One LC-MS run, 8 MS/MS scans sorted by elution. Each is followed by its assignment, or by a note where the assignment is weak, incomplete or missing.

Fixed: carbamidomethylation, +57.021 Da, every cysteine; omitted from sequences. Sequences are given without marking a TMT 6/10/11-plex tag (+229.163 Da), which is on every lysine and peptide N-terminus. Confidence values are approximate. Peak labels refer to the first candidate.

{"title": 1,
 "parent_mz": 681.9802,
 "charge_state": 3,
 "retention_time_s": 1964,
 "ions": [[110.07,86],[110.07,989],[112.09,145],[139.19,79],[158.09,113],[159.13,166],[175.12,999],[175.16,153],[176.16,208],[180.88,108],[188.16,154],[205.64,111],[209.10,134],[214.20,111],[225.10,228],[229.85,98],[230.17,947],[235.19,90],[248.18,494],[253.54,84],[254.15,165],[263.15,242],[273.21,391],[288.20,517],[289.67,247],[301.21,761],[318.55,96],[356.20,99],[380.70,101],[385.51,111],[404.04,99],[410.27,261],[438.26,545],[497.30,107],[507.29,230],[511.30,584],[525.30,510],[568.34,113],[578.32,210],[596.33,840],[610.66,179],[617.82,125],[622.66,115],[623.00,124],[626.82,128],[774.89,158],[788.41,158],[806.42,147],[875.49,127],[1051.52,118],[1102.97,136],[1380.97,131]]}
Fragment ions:
  175.12 y1
  110.07 imm(H)
  230.17 tag ion
  596.33 b4
  301.21 b1
  511.30 y5-98
  438.26 b2
  288.20 y2
  525.30 b3
  273.21 a1
  410.27 a2
  289.67 b4-18(2+)
  263.15 b3(2+)
  507.29 b3-18
  225.10 int(HS)
  578.32 b4-18
  254.15 b3-18(2+)
  112.09 imm(R-17)
  158.09 y1-17
  568.34 a4
  497.30 a3
Match: AHSAPS[+79.9663]SGTSSRPGS[+79.9663]IR (25%) / AHSAPSSGTS[+79.9663]SRPGS[+79.9663]IR (20%) / AHSAPSS[+79.9663]GTSSRPGS[+79.9663]IR (15%) / AHSAPSSGTSS[+79.9663]RPGS[+79.9663]IR (15%)

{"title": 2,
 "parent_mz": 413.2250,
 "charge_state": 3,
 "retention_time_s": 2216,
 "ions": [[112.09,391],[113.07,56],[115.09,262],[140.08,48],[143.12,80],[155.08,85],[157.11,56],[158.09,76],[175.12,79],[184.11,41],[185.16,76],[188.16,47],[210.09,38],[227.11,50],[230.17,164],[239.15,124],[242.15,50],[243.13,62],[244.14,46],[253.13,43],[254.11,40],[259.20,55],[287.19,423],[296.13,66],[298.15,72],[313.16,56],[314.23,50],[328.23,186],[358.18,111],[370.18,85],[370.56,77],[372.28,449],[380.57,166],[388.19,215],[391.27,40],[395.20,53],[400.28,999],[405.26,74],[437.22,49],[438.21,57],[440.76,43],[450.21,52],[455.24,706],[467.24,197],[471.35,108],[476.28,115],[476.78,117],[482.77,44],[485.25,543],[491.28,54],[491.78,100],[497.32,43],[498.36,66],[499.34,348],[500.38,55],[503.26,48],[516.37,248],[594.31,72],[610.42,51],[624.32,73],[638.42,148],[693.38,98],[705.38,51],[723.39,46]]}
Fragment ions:
  400.28 b2
  485.25 y5-98
  372.28 a2
  287.19 b1
  112.09 imm(R-17)
  499.34 b3
  388.19 y4-98
  467.24 y8-18(2+)
  328.23 b4(2+)
  380.57 parent-98(3+)
  230.17 tag ion
  638.42 b4-17
  471.35 a3
  155.08 int(PG)
  175.12 y1
  158.09 y1-17
  405.26 b6(2+)
  243.13 y5-98(2+)
  157.11 y1-18
  259.20 a1
  244.14 y2-98
Match: GLVRPGSS[+79.9663]R (90%) / GLVRPGS[+79.9663]SR (10%)

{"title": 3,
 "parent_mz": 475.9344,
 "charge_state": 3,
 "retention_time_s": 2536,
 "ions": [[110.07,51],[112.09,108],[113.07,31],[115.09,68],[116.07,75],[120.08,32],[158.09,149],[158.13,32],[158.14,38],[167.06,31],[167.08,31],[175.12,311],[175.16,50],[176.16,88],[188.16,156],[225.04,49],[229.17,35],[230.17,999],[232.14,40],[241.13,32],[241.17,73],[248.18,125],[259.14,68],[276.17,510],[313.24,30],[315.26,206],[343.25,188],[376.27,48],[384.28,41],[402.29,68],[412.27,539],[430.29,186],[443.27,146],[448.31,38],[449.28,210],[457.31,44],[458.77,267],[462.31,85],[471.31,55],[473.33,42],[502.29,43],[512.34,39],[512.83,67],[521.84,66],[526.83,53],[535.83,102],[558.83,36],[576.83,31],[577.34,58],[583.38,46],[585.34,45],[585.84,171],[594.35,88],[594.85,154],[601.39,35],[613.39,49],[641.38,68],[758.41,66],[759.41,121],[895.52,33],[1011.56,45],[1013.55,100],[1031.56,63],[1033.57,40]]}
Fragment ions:
  230.17 tag ion
  412.27 b2-98
  276.17 y2
  175.12 y1
  458.77 y6(2+)
  315.26 a1
  343.25 b1
  158.09 y1-17
  443.27 parent-98(3+)
  112.09 imm(R-17)
  462.31 b5-98(2+)
  641.38 int(PGKE)
  259.14 y2-17
  526.83 b6-98(2+)
  502.29 b5-18(2+)
  512.34 int(PGK)
Match: LS[+79.9663]PGKETR (99%)
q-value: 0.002

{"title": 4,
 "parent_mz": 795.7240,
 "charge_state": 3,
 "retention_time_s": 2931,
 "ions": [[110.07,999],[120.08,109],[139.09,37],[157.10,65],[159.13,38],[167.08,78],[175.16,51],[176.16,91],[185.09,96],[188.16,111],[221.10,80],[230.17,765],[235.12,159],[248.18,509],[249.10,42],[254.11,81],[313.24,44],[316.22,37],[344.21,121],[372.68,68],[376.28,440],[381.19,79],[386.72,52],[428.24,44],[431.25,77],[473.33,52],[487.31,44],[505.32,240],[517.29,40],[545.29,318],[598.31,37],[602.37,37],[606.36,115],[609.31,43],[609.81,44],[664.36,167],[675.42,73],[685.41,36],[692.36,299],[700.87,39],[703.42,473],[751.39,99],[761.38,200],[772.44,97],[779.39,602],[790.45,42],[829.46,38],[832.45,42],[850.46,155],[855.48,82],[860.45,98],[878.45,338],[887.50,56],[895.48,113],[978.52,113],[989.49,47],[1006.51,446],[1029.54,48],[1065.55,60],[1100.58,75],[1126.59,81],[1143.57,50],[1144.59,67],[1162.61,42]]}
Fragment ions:
  110.07 imm(H)
  230.17 tag ion
  779.39 b5
  703.42 y4
  1006.51 b7
  376.28 y1
  878.45 b6
  545.29 b3
  692.36 b4
  505.32 y2
  761.38 b5-18
  664.36 a4
  235.12 int(HP)
  850.46 a6
  344.21 b1
  606.36 y3
  978.52 y7
  120.08 imm(F)
  751.39 a5
  860.45 b6-18
  772.44 y5-18
  185.09 int(SP)
  167.08 int(SP-18)
  431.25 b2
  1144.59 y9-98
  157.10 int(SP-28)
  386.72 y5-18(2+)
  1143.57 b8
  989.49 b7-17
  487.31 y2-18
  790.45 y5
  517.29 a3
  316.22 a1
  685.41 y4-18
Match: NSNFSVQHPS[+79.9663]STSPTEK (60%) / NSNFSVQHPSSTS[+79.9663]PTEK (20%) / NSNFSVQHPSS[+79.9663]TSPTEK (10%) / NSNFSVQHPSST[+79.9663]SPTEK (5%)

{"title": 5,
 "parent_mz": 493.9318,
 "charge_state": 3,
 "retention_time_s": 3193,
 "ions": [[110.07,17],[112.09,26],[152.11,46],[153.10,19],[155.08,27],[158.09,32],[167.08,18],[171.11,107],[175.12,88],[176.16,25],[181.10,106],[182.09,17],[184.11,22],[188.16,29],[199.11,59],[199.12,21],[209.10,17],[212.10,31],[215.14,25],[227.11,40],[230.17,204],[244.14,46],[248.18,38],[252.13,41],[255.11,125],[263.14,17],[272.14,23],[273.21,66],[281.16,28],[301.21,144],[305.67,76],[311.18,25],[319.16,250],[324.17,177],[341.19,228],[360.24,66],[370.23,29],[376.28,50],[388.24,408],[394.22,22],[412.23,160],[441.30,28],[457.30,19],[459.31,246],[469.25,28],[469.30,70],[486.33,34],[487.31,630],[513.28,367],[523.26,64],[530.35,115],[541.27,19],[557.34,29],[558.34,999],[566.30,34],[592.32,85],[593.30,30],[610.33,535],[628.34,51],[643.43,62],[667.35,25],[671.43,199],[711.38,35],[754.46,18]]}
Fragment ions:
  558.34 b4
  487.31 b3
  610.33 y6-98
  388.24 b2
  513.28 y5-98
  459.31 a3
  341.19 y3-98
  230.17 tag ion
  671.43 b5
  412.23 y4-98
  301.21 b1
  530.35 a4
  171.11 int(VA)
  181.10 int(TP-18)
  175.12 y1
  305.67 y6-98(2+)
  469.30 b3-18
  360.24 a2
  273.21 a1
  643.43 a5
  199.11 int(TP)
  244.14 y2-98
  711.38 y7-98
  158.09 y1-17
  370.23 b2-18
  112.09 imm(R-17)
  215.14 int(LT)
  754.46 b6-18
Match: ASVALTPTAPS[+79.9663]R (99%)

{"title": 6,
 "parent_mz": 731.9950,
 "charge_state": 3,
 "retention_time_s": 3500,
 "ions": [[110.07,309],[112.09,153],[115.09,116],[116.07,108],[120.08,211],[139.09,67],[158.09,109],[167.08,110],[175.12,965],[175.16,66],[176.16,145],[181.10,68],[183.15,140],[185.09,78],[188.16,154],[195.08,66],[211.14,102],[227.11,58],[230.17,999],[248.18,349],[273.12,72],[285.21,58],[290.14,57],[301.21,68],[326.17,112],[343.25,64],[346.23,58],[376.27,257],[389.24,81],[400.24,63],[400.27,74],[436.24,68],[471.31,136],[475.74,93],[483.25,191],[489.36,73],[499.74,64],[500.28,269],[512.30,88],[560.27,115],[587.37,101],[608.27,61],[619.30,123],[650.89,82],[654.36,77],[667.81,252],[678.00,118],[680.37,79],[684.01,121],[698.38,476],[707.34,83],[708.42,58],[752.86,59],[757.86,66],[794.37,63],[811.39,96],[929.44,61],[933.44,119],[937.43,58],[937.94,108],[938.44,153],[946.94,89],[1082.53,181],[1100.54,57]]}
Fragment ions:
  230.17 tag ion
  175.12 y1
  698.38 y6
  500.28 y4
  120.08 imm(F)
  483.25 y4-17
  112.09 imm(R-17)
  326.17 int(PLD)
  158.09 y1-17
  680.37 y6-18
  273.12 y2-17
  499.74 b6(2+)
  608.27 b3
  290.14 y2
Match: MSCFSRPSM[+15.9949]S[+79.9663]PTPLDR (75%) / MSCFSRPS[+79.9663]M[+15.9949]SPTPLDR (10%)

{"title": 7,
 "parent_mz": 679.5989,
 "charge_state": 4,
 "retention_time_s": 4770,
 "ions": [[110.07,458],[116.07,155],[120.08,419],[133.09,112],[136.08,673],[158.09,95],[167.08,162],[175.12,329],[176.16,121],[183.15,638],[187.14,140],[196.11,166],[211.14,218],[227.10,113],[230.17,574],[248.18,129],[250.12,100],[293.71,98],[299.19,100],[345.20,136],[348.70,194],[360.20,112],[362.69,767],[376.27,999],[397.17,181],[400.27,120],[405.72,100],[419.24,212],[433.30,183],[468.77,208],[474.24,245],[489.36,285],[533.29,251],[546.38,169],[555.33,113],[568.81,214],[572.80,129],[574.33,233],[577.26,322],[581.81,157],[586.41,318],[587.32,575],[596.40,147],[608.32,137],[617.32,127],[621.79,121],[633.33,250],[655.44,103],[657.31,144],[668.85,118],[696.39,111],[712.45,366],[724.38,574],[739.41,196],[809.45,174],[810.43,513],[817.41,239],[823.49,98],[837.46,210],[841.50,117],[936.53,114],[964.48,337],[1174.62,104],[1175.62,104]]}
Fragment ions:
  362.69 b4-17(2+)
  230.17 tag ion
  724.38 b4-17
  810.43 b5-98
  120.08 imm(F)
  964.48 y9
  175.12 y1
  817.41 y8
  574.33 y5
  581.81 b9-98(2+)
  657.31 b10-18(2+)
  617.32 b10-98(2+)
  621.79 b9-18(2+)
  360.20 y3
  1175.62 y11 13C
  1174.62 y11
  405.72 b5-98(2+)
  158.09 y1-17
Match: REPES[+79.9663]PPASAPIPLFGADTIGQR (90%)
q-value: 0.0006

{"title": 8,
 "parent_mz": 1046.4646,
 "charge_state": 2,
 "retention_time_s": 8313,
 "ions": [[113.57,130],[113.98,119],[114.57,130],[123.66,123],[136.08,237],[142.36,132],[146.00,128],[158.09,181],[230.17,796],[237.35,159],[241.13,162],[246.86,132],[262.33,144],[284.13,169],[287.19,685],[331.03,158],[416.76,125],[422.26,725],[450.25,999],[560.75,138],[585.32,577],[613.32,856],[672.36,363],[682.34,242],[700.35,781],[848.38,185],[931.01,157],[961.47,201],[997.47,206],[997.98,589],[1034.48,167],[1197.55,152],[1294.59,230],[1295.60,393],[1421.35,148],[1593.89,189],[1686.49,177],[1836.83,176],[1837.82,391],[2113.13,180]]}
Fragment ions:
  450.25 b2
  613.32 b3
  230.17 tag ion
  700.35 b4
  422.26 a2
  287.19 b1
  585.32 a3
  672.36 a4
  682.34 b4-18
  136.08 imm(Y)
  1294.59 y14-98
  997.47 parent-98(2+)
  848.38 y10-98
  158.09 y1-17
  1034.48 y12-98
  1197.55 y13-98
Match: GYYSPYSVS[+79.9663]GSGSTAGSR (20%) / GYYSPYSVSGS[+79.9663]GSTAGSR (20%) / GYYSPYSVSGSGSTAGS[+79.9663]R (20%) / GYYSPYSVSGSGS[+79.9663]TAGSR (15%)

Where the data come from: In terms of species, the sample is from Homo sapiens. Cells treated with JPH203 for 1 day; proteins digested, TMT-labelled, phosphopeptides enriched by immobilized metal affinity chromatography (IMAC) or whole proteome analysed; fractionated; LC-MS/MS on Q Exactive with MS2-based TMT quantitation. The digestion used trypsin. The instrument in this experiment was Q Exactive.